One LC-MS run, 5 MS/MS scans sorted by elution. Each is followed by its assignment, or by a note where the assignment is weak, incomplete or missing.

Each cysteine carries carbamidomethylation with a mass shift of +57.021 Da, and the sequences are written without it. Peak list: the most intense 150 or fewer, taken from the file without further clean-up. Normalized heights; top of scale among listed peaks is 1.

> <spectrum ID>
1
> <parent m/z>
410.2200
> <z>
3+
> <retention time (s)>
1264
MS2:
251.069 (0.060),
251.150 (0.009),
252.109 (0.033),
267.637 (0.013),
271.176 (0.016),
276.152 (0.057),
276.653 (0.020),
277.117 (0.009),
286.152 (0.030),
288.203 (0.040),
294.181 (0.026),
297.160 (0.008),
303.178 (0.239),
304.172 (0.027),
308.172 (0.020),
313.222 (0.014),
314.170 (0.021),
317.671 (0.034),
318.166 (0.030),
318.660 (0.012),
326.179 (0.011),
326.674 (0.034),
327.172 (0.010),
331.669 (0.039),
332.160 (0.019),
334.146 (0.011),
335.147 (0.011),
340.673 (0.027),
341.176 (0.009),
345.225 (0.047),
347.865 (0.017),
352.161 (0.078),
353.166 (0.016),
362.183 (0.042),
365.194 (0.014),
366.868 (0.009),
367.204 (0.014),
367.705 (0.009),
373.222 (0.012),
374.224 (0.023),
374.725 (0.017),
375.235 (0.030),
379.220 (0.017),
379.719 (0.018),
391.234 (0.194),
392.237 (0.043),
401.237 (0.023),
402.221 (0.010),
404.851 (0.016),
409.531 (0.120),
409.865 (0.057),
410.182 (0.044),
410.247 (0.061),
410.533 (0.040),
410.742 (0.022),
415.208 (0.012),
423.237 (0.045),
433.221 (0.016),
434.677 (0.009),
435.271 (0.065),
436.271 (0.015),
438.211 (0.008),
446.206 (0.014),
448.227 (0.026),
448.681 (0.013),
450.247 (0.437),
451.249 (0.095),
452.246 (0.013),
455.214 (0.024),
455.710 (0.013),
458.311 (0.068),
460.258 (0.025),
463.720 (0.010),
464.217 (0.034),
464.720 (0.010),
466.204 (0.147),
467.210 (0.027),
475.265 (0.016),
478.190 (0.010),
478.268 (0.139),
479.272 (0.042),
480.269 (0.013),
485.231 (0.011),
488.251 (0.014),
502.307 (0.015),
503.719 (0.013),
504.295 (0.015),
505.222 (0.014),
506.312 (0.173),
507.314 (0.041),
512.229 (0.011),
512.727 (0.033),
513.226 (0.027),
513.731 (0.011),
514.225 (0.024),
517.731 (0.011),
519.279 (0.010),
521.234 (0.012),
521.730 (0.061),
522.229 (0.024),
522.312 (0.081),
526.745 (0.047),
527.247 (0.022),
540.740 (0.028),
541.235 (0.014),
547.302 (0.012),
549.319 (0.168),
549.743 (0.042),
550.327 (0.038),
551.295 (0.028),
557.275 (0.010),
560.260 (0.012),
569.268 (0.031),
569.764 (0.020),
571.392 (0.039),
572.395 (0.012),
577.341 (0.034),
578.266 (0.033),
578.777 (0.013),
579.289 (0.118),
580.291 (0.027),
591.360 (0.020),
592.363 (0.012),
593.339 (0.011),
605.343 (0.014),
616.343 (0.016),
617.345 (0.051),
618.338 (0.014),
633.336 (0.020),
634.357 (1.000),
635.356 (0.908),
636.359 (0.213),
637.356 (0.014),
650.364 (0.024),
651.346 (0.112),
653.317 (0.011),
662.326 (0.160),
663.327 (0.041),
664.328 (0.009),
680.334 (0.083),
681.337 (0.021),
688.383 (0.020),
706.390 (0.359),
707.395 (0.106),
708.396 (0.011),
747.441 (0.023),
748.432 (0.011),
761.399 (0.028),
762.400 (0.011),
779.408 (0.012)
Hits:
1. DVHNITVFAGR (prob. 99%)
Modifications: none; Elemental formula: C54H85N17O16; Mass error: +1.7 ppm; Intensity explained: 25%; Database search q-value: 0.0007; Protein match: PEGA domain-containing protein (MXAN_5738, Q1D0E8); Taxon: Myxococcus xanthus; Specificity: one end was not made by the enzyme; Residues the ladder does not order: D1-H3, A9-R11
Peak assignments: 286.15 y3-NH3, 303.18 y3, 331.67 b6-H2O^2, 332.16 b6-NH3^2, 334.15 b3-H2O, 340.67 b6^2, 341.18 b6^2 M+1, 352.16 b3, 353.17 b3 M+1, 365.19 internal HNI, 373.22 y7-H2O^2, 433.22 y4-NH3, 438.21 a4, 450.25 y4, 451.25 y4 M+1, 466.20 b4, 467.21 b4 M+1, 549.32 y5, 550.33 y5 M+1, 551.30 a5, 579.29 b5, 580.29 b5 M+1, 633.34 y6-NH3, 650.36 y6, 662.33 b6-H2O, 663.33 b6-H2O M+1, 664.33 b6-H2O M+2, 680.33 b6, 681.34 b6 M+1, 761.40 b7-H2O, 762.40 b7-H2O M+1, 779.41 b7

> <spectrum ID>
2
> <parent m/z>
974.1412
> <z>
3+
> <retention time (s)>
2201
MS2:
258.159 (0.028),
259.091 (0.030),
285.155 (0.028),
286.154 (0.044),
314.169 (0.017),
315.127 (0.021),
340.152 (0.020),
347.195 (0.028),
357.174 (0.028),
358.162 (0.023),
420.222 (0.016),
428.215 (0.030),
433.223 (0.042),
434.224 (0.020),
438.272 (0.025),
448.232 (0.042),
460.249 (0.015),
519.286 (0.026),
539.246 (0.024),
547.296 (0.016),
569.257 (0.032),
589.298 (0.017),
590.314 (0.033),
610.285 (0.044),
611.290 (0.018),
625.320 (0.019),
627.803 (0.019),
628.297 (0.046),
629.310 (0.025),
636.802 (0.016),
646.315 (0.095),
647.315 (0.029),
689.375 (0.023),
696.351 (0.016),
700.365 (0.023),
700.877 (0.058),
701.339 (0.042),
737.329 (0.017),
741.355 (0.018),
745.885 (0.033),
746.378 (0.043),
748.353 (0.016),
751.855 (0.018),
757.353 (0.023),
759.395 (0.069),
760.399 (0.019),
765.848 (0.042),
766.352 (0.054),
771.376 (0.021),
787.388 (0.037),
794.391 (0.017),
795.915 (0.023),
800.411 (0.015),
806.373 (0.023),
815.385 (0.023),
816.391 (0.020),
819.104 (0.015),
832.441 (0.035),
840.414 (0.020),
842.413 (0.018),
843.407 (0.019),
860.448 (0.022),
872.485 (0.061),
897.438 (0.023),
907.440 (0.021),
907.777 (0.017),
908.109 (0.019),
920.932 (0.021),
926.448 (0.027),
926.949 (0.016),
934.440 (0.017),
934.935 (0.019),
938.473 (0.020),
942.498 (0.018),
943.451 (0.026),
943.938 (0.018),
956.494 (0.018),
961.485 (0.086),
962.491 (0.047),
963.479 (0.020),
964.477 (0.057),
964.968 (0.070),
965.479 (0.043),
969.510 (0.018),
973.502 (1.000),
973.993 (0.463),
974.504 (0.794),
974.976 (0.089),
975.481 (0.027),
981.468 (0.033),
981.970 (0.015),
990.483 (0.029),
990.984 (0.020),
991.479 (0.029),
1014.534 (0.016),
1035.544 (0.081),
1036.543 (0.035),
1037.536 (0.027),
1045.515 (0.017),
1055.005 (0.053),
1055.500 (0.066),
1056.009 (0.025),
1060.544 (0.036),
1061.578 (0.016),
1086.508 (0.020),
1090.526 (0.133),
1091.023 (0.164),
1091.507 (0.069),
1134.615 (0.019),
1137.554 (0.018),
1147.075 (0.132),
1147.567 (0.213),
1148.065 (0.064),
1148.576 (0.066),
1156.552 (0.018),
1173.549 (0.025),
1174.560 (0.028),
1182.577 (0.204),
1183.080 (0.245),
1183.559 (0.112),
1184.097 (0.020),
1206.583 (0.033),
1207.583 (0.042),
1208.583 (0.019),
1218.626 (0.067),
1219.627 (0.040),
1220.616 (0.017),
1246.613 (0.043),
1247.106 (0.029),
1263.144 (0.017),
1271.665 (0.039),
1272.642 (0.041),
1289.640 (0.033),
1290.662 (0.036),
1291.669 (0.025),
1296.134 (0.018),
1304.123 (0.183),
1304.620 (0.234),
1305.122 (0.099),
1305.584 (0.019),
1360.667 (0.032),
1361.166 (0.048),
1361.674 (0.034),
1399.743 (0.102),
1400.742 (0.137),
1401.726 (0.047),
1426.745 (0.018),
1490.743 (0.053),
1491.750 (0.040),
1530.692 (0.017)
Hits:
1. EALN[+0.9840]QALAEEMERDANVYLIGEEVGR (prob. 95%)
Modifications: deamidation on N4; Elemental formula: C123H198N34O46S; Mass error: +3.3 ppm; Intensity explained: 36%; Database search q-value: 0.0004; Protein match: Pyruvate dehydrogenase complex, E1 component, pyruvate dehydrogenase, beta subunit (pdhB, Q1D8Y7); Taxon: Myxococcus xanthus; Residues the ladder does not order: E1-A2, E10-M11, R13-N16, E23-R26
Peak assignments: 285.16 internal ANV, 314.17 b3, 340.15 internal EEV-H2O, 358.16 internal EEV, 428.22 internal ALN[+0.9840]Q, 460.25 y4, 539.25 b5-H2O, 589.30 y5, 610.29 b6-H2O, 611.29 b6-H2O M+1, 628.30 b6, 646.32 y6, 647.32 y6 M+1, 759.40 y7, 760.40 y7 M+1, 787.39 y14-NH3^2, 794.39 b8-H2O, 795.92 y14^2, 860.45 y15^2, 872.49 y8, 934.44 b17-H2O^2, 934.94 b17-H2O^2 M+1, 943.45 b17^2, 981.47 y17-H2O^2, 981.97 y17-H2O^2 M+1, 990.48 y17^2, 990.98 y17^2 M+1, 991.48 y17^2 M+2, 1035.54 y9, 1036.54 y9 M+1, 1055.01 y18^2, 1055.50 y18^2 M+1, 1056.01 y18^2 M+2, 1090.53 y19^2, 1091.02 y19^2 M+1, 1134.62 y10, 1147.08 y20^2, 1147.57 y20^2 M+1, 1148.07 y20^2 M+2, 1148.58 y20^2 M+3, 1182.58 y21^2, 1183.08 y21^2 M+1, 1246.61 y22^2, 1247.11 y22^2 M+1, 1304.12 y23^2, 1304.62 y23^2 M+1, 1305.12 y23^2 M+2, 1360.67 y24^2, 1361.17 y24^2 M+1, 1361.67 y24^2 M+2

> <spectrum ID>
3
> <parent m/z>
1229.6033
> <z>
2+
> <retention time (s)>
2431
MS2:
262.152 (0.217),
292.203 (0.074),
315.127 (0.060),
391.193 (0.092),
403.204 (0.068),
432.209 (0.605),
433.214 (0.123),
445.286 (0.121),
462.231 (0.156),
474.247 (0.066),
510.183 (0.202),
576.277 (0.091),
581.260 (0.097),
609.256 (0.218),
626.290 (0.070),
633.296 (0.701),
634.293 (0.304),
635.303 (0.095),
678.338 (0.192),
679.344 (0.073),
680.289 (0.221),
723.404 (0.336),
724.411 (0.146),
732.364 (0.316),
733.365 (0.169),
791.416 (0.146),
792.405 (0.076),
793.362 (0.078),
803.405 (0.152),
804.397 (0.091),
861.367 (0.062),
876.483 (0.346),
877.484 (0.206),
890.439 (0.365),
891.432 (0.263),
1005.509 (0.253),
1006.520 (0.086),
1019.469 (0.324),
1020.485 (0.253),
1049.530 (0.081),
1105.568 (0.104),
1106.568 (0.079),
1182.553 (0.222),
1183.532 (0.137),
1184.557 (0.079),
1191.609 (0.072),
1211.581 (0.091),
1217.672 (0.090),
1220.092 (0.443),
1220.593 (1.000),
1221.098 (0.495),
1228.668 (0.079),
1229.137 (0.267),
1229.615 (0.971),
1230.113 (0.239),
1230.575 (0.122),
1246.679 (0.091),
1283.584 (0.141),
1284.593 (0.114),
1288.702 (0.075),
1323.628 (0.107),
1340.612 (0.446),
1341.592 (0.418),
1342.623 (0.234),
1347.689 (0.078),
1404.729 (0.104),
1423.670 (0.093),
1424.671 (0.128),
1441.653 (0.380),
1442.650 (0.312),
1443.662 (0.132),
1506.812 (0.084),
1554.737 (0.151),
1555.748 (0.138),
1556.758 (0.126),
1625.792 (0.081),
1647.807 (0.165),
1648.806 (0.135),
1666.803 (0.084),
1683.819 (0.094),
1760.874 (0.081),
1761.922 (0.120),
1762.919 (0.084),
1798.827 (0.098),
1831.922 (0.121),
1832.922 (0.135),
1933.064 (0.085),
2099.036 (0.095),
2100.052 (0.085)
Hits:
1. QPGEDVALEDDALVDVLGFANNR at M+1 (prob. 90%)
Modifications: none; Elemental formula: C105H165N29O39; Intensity explained: 27%; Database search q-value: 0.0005; Protein match: FKBP-type peptidyl-prolyl isomerase, trigger factor family (MXAN_1178, Q1DD35); Taxon: Myxococcus xanthus; Residues the ladder does not order: Q1-V6, E9-D11, L13-V14, D15-V16, G18-F19, N21-R23
Peak assignments: 403.20 y3, 474.25 y4, 510.18 b5-NH3, 609.26 b6-NH3, 626.29 b6, 678.34 y6, 679.34 y6 M+1, 680.29 b7-NH3, 791.42 y7, 792.41 b8-H2O, 793.36 b8-NH3, 1005.51 y9, 1006.52 y9 M+1, 1217.67 y11, 1220.09 precursor-H2O^2, 1220.59 precursor-NH3^2, 1221.10 precursor-NH3^2 M+1, 1288.70 y12, 1647.81 y15, 1648.81 y15 M+1, 1666.80 b16, 1760.87 y16, 1831.92 y17, 1832.92 y17 M+1

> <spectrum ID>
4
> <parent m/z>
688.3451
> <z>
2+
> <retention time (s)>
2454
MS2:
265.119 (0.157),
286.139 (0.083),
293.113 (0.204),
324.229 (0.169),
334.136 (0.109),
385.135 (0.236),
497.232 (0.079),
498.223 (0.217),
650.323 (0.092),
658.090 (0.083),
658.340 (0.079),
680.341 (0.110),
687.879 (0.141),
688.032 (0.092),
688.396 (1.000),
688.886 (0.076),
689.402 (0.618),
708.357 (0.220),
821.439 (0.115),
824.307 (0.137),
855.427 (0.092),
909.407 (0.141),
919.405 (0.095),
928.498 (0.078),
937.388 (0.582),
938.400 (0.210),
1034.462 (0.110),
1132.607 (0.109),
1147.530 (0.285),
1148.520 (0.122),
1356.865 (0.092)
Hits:
1. YEFPGDDIPIIP (prob. 75%)
Peak assignments: 265.12 a2, 293.11 b2, 324.23 y3-H2O, 385.14 internal PGDD, 498.22 internal PGDDI, 821.44 y8-H2O, 824.31 b7, 937.39 b8, 1034.46 b9, 1147.53 b10

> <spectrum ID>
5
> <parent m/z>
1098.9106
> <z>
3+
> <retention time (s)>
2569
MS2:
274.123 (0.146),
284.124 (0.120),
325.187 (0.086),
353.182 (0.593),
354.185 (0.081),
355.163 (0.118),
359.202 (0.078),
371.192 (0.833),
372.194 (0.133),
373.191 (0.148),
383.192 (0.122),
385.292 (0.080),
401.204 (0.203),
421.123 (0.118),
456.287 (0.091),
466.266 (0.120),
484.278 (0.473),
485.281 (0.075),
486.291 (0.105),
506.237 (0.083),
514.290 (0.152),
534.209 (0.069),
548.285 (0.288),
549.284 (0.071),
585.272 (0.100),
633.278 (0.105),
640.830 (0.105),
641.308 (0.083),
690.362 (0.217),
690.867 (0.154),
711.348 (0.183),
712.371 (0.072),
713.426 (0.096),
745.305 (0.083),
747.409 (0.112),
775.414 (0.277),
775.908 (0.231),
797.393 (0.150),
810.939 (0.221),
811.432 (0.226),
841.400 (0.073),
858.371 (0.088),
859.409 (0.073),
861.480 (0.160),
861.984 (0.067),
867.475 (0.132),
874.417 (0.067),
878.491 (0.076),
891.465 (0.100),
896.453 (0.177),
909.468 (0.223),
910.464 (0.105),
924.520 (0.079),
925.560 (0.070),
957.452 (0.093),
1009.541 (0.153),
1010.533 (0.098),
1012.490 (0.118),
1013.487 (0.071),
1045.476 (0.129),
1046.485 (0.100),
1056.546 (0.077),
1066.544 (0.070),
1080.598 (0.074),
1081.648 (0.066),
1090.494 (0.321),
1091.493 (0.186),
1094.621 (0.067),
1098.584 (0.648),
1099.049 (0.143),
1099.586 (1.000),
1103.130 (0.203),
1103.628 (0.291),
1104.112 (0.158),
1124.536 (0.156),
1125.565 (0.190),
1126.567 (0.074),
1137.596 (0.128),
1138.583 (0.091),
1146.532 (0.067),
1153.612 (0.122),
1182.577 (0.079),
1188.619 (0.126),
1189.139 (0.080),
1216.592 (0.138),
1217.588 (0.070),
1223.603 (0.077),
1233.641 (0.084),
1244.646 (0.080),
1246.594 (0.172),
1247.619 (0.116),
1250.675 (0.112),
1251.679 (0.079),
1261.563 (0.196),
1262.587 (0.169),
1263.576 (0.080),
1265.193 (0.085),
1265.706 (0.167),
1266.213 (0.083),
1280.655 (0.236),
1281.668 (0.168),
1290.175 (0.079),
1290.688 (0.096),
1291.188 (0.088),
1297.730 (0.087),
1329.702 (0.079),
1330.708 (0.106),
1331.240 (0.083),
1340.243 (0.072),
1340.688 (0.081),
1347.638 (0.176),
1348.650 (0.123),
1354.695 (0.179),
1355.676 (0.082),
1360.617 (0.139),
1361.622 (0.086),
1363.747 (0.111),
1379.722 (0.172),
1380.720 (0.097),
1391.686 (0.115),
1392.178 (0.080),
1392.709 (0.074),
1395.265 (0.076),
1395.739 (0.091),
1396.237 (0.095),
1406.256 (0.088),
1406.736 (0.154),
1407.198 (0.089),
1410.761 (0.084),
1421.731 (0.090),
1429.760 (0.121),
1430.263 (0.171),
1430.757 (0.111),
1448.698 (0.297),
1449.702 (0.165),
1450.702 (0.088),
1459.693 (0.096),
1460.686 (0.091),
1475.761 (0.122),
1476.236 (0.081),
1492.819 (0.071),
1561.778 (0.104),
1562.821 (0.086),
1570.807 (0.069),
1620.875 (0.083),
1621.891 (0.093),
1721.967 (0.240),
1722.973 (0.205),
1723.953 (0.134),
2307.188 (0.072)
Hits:
1. ELQLPEQASQGVVLGALLTTRPQVMECLVD (prob. 90%)
Modifications: only the fixed ones; Elemental formula: C142H240N38O47S2; Mass error: +3.0 ppm; Intensity explained: 34%; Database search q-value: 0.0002; Protein match: Lipoprotein (MXAN_4900, Q1D2R6); Taxon: Myxococcus xanthus; Specificity: one end was not made by the enzyme; Residues the ladder does not order: E1-Q3, P5-A8, S9-V12, G15-A16, P22-V24, C27-D30
Peak assignments: 325.19 internal PQV, 353.18 b3-H2O, 354.19 b3-H2O M+1, 355.16 internal PEQ, 359.20 internal TTR, 371.19 b3, 372.19 b3 M+1, 373.19 internal CLV, 421.12 internal MEC, 466.27 b4-H2O, 484.28 b4, 485.28 b4 M+1, 506.24 y4, 534.21 internal MECL, 585.27 internal PQVME, 745.31 internal PQVMEC, 891.47 b8-H2O, 909.47 b8, 910.46 b8 M+1, 1090.49 y9, 1091.49 y9 M+1, 1094.62 b21-NH3^2, 1103.13 b21^2, 1103.63 b21^2 M+1, 1246.59 y10, 1265.19 b24^2, 1280.66 b12, 1281.67 b12 M+1, 1330.71 b25^2, 1347.64 y11, 1348.65 y11 M+1, 1379.72 b13, 1380.72 b13 M+1, 1395.27 b26^2, 1406.26 y26^2, 1448.70 y12, 1449.70 y12 M+1, 1450.70 y12 M+2, 1475.76 b14-NH3, 1492.82 b14, 1561.78 y13, 1620.88 b16, 1621.89 b16 M+1

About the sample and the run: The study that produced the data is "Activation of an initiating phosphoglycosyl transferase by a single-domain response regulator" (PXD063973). The sample derives from Myxococcus xanthus DK 1622. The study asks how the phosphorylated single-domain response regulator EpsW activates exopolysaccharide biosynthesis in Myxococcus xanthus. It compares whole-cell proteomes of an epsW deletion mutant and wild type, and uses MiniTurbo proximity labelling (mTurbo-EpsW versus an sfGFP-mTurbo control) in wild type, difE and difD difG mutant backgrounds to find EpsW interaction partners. Sample conditions: strain: DK1622 background; material: cells. Protein cleavage by trypsin. MS2 spectra: HCD, acquired on Orbitrap Exploris 480.